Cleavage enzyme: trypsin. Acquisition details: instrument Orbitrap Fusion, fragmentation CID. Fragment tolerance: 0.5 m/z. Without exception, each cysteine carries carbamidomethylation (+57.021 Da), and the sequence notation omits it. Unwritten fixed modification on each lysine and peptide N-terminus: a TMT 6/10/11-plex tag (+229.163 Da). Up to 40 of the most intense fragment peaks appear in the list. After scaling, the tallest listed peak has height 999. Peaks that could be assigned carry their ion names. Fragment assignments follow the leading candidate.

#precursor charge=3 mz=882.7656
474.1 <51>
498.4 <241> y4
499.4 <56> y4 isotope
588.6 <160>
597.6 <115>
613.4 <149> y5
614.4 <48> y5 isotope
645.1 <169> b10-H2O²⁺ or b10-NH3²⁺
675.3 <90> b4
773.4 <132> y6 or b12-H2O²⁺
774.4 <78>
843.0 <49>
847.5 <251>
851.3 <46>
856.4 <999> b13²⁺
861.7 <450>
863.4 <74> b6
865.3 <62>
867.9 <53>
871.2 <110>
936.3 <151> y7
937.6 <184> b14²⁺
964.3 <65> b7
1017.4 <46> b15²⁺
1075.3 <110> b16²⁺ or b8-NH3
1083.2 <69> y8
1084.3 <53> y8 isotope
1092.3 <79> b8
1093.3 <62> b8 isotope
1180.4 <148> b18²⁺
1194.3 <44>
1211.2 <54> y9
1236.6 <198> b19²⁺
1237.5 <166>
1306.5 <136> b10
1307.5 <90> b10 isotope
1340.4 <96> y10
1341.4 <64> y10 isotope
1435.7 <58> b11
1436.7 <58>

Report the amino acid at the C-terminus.
It is arginine (R).

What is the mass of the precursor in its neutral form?
The m/z less the proton mass (1.00728), all multiplied by 3, is 2645.275 Da.

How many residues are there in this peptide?
It contains 20 residues.

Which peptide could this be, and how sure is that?
TCIASTTQTIEQM[Oxidation]YCDPLLR
Estimated confidence: 99%

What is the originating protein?
Ubiquitin carboxyl-terminal hydrolase 28 (USP28, Q96RU2), residues 561 to 580.

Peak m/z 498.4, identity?
Ion y4 is the peak at m/z 498.4: the last 4 residues (PLLR), charge 1+.

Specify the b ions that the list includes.
b4, b6, b7, b8, b10, b11, b13, b14, b15, b18 and b19.

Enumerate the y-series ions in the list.
y4, y5, y7, y8, y9 and y10.